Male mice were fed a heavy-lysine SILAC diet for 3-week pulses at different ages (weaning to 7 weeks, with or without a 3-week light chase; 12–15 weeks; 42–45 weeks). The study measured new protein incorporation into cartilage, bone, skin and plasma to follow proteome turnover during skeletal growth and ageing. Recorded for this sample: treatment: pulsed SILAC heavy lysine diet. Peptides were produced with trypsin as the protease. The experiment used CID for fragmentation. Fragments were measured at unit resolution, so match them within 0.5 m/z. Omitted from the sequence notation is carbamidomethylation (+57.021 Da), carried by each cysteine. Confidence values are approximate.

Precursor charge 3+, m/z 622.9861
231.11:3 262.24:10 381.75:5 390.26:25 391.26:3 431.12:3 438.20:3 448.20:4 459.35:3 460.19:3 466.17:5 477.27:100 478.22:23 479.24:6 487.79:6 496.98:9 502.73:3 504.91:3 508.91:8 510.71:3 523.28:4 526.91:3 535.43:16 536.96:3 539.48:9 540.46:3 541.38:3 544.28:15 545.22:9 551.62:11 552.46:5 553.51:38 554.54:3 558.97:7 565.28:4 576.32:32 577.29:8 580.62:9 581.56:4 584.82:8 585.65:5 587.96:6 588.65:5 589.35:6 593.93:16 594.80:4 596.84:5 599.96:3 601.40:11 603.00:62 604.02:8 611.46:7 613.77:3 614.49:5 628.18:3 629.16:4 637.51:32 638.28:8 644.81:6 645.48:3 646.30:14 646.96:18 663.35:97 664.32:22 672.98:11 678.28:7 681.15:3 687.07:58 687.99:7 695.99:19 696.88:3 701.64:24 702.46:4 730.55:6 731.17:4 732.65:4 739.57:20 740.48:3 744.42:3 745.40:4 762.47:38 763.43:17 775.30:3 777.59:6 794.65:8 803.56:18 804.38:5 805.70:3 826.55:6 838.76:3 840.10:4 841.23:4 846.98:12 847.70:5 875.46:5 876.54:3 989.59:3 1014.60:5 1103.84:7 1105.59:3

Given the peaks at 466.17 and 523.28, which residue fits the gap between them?
The interval measures 57.11 and matches glycine (G), residue mass 57.02.

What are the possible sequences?
SSSGFGGGRQALVSVSQSR [firm]

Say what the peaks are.
477.27  y4
663.35  y6
603.00  b13^2
687.07  b15-18^2
762.47  y7
553.51  b12^2
637.51  b14-18^2
576.32  y5
390.26  y3
701.64  y14^2
478.22  y4 M+1
664.32  y6 M+1
739.57  b16^2
695.99  b15^2
803.56  y16^2 or b17^2
763.43  y7 M+1
593.93  b13-18^2 or y18^3
544.28  b12-18^2
646.30  y6-17 or b14^2
846.98  b18^2 or y17^2
672.98  y13^2
496.98  b11^2
577.29  y5 M+1
875.46  y8
466.17  b5
448.20  b5-18
523.28  b6
745.40  y7-17
744.42  y7-18
876.54  y8 M+1
391.26  y3 M+1
1105.59  b12

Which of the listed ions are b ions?
b5, b6, b11, b12, b13, b15 and b16.

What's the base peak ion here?
Identity of m/z 477.27: y4 - the last 4 residues (SQSR), charge 1+.

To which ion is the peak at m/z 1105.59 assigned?
Assignment for m/z 1105.59: b12, i.e. the first 12 residues (SSSGFGGGRQAL), charge 1+.